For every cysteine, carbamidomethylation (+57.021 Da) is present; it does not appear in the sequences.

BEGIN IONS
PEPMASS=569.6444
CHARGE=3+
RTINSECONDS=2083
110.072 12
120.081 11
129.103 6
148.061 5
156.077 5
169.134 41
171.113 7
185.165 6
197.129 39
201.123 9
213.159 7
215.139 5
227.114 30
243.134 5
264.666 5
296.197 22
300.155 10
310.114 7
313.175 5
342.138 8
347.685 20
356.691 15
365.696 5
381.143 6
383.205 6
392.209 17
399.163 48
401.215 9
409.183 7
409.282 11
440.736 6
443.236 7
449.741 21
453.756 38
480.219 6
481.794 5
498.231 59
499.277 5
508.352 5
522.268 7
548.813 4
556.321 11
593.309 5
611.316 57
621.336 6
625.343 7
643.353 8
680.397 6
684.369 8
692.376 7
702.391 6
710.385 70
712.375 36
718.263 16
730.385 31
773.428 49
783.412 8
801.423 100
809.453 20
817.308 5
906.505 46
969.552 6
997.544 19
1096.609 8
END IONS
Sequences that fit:
1) QRASLSSAPVVLVGDHA [99%]
Mods: none
Intensity explained: 87%
Observed mass: 1705.911 Da
Residues the ladder does not order: Q1-S4, H16-A17
Ion assignments: 227.11 = y2 +HA, 342.14 = y3 +D, 399.16 = y4 +G, 498.23 = y5 +V, 611.32 = y6 +L, 710.39 = y7 +V, 809.45 = y8 +V, 906.51 = y9 +P, 453.76 = y9++, 443.24 = b4, 556.32 = b5 +L, 643.35 = b6 +S, 730.39 = b7 +S, 365.70 = b7++, 801.42 = b8 +A, 401.22 = b8++, 449.74 = b9++ +P, 997.54 = b10 +V, 499.28 = b10++, 1096.61 = b11 +V, 548.81 = b11++, 480.22 = y5-H2O, 593.31 = y6-H2O, 692.38 = y7-H2O, 625.34 = b6-H2O, 313.18 = b6-H2O++, 712.38 = b7-H2O, 356.69 = b7-H2O++, 783.41 = b8-H2O, 392.21 = b8-H2O++, 440.74 = b9-H2O++, 702.39 = a7, 773.43 = a8, 969.55 = a10, 169.13 = internal PV-CO, 185.17 = internal VL-CO, 197.13 = internal PV, 201.12 = internal SL, 213.16 = internal VL, 296.20 = internal PVV, 310.11 = internal GDH, 409.18 = internal VGDH, 409.28 = internal PVVL, 508.35 = internal PVVLV, 110.07 = imm. H

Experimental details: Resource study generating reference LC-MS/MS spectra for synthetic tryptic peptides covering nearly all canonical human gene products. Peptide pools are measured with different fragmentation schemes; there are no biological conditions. Recorded for this sample: run type: standard. Peptides were fragmented with HCD. The sample consists of synthetic peptides.